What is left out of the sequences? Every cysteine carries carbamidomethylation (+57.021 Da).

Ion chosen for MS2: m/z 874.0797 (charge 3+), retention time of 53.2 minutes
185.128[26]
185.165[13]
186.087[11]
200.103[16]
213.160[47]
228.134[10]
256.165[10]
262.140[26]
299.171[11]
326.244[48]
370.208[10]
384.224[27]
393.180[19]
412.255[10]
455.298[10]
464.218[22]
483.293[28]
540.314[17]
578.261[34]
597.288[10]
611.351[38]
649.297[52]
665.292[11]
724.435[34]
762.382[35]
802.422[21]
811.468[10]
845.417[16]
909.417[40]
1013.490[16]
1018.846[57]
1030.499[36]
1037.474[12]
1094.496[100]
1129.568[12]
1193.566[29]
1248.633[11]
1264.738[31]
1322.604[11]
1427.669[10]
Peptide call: AIAQVGAISAGN[Deamidated]DEEVGQM[Oxidation]IANAMDK (confidence 90%)
Theoretical neutral mass: 2619.2156 Da; Error: +0.6 ppm; Explained intensity: 74%; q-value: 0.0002; Order not fixed by the main ion series: A1-I2, A10-E14, D25-K26
Peaks accounted for:
262.140 → y2
393.180 → y3
464.218 → y4
578.261 → y5
649.297 → y6
762.382 → y7
909.417 → y8
1037.474 → y9
1094.496 → y10
1193.566 → y11
597.288 → y11++
1322.604 → y12
185.128 → b2
256.165 → b3
384.224 → b4
483.293 → b5
540.314 → b6
611.351 → b7
724.435 → b8
811.468 → b9
1427.669 → b15
845.417 → y8-CH4SO
1030.499 → y10-CH4SO
1129.568 → y11-CH4SO
455.298 → a5
186.087 → internal GQ
200.103 → internal AQ
228.134 → internal QV
299.171 → internal AQV
370.208 → internal IANA
412.255 → internal IAQV

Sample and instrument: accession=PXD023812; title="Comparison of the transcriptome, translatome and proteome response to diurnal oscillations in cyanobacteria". Source organism: Synechocystis sp. PCC 6803 substr. GT-I. The sample: strain: PCC 6803 substrain GT-I; material: cells; medium: BG-11; setting: turbidostat photobioreactor, artificial day-night light regime, 7% CO2. Cleaved with trypsin. How were the spectra acquired? On Q Exactive HF, using HCD.